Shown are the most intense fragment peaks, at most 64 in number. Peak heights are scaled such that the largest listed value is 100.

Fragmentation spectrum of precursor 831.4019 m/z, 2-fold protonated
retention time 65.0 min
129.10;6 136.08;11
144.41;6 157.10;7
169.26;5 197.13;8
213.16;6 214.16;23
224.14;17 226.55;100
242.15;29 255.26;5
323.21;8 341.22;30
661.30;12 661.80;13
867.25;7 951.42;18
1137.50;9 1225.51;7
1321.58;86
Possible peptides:
  QLVPSWC(+57.02)ESELASR (highly likely)
Theoretical neutral mass: 1660.7879 Da
Explained intensity: 63%
Cleavages seen: 4 of 13
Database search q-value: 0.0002
Order not fixed by the main ion series: Q1-L2, P4-S5, C7-R14
Labelled peaks:
mz,ion
197.13,VP internal
213.16,LV internal
214.16,a_2
224.14,b_2-H2O
242.15,b_2
323.21,b_3-H2O
341.22,b_3
661.30,y_11++
661.80,y_11++ isotope
951.42,y_8
1137.50,y_9
1321.58,y_11

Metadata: Species: Fomitopsis pinicola. The protease used was trypsin. The mass spectrometer used for acquisition was Orbitrap Exploris 480.